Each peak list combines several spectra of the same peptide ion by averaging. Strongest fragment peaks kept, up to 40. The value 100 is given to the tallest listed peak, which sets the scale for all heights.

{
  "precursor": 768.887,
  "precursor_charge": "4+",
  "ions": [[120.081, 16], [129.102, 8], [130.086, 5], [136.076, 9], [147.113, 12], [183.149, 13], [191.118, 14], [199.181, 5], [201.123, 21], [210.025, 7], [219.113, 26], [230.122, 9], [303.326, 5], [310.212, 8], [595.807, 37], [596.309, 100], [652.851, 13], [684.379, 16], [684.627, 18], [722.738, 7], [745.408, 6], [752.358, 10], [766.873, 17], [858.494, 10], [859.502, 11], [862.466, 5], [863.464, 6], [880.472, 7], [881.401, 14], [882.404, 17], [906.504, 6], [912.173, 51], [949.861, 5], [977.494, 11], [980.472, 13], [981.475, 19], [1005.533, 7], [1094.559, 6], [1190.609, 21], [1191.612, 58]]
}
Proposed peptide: GESSGPDVSREGVQRDLLPLVEGC(+57.02)TVSTK
How sure: 60%
Identified fragments: 129.102 y1-H2O | 130.086 y1-NH3 | 147.113 y1 | 310.212 PLV internal | 595.807 y11++ | 752.358 y7 | 881.401 y8 | 980.472 y9 | 1190.609 y11

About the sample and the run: The sample under study is from Escherichia coli. MS/MS fragmentation: HCD.